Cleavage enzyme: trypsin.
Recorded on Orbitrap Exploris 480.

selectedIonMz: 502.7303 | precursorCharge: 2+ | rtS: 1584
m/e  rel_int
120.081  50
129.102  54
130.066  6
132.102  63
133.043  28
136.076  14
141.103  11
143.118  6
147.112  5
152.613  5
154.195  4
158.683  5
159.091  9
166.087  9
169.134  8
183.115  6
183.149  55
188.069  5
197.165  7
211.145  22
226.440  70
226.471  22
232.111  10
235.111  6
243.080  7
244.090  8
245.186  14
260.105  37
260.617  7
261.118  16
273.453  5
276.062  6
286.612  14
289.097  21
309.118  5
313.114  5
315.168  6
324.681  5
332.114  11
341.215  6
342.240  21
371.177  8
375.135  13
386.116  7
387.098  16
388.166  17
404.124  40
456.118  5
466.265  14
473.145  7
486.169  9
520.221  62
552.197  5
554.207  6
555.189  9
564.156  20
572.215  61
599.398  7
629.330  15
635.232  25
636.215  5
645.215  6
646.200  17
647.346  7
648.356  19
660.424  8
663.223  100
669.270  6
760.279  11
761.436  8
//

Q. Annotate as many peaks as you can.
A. 132.102 y1 | 245.186 y2 | 342.240 y3 | 260.105 b2 | 388.166 b3 | 663.223 b5 | 760.279 b6 | 486.169 b4-NH3 | 645.215 b5-H2O | 646.200 b5-NH3 | 232.111 a2 | 635.232 a5 | 371.177 int C(cam)PL | 404.124 int C(cam)QD | 564.156 int C(cam)QDC(cam) | 133.043 immonium C(cam)

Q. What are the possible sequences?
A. VC(cam)QDC(cam)PLL
Assignment confidence: 95%

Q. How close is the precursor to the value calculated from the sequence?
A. Against the calculated m/z of 502.7306, the error is -0.6 ppm.

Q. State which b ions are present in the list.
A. b2, b3, b5 and b6.